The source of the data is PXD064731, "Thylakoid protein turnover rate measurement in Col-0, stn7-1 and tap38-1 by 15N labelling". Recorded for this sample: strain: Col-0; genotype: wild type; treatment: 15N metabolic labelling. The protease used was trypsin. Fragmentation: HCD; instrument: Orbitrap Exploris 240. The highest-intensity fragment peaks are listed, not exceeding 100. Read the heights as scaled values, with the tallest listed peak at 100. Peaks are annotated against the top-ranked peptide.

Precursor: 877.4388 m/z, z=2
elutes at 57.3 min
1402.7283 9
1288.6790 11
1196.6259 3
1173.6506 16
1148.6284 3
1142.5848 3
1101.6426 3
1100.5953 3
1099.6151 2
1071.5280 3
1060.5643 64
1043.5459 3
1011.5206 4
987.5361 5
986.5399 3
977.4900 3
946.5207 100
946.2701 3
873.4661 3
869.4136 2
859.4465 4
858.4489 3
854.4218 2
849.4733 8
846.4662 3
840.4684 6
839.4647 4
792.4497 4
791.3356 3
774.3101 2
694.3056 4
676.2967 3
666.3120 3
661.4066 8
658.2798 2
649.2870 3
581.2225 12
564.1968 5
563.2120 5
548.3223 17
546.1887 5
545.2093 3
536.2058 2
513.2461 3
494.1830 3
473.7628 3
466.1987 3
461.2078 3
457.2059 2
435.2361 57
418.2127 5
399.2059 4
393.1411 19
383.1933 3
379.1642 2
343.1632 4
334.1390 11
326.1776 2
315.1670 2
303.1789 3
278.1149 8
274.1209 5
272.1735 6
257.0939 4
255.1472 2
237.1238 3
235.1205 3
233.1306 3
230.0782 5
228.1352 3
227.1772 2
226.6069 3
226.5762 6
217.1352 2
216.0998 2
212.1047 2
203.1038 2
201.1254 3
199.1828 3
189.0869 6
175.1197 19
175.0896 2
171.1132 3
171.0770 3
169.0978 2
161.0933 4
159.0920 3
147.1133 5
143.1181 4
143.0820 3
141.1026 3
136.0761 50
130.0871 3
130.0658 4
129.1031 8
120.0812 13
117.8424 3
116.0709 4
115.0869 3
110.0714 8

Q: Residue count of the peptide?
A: Number of residues: 15.

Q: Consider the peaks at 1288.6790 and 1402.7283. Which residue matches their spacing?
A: gap=114.0493; residue=asparagine (N); residue mass=114.0429

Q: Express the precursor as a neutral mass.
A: Using (m/z − 1.00728) × 2, the mass is 1752.863 Da.

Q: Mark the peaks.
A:
y(1)+ +R	175.1197
y(3)+ +PY	435.2361
y(4)+ +I	548.3223
y(5)+ +I	661.4066
y(6)+ +M	792.4497
y(7)+ +G	849.4733
y(8)+ +P	946.5207
y(8)++	473.7628
y(9)+ +N	1060.5643
y(10)+ +I	1173.6506
y(11)+ +D	1288.6790
y(12)+ +N	1402.7283
b(2)+ +ST	189.0869
b(4)+ +YN	466.1987
b(5)+ +D	581.2225
b(6)+ +I	694.3056
y(3)-NH3+	418.2127
y(9)-NH3+	1043.5459
b(2)-H2O+	171.0770
b(3)-H2O+	334.1390
b(5)-H2O+	563.2120
b(5)-NH3+	564.1968
b(6)-H2O+	676.2967
a(2)+	161.0933
a(6)+	666.3120
internal-II-CO	199.1828
internal-NP	212.1047
internal-II	227.1772
internal-IN	228.1352
internal-ND	230.0782
internal-YN	278.1149
internal-NDI	343.1632
internal-TYN	379.1642
internal-YND	393.1411
internal-PGMI	399.2059
internal-NDIN	457.2059
imm Y	136.0761

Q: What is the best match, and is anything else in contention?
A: STYNDINPGMIIPYR 99%

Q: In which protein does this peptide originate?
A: (thale cress) hypothetical protein (AT9943_LOCUS9383, A0A7G2EKA0), residues 147 to 161 (other genes whose proteins hold it: 2).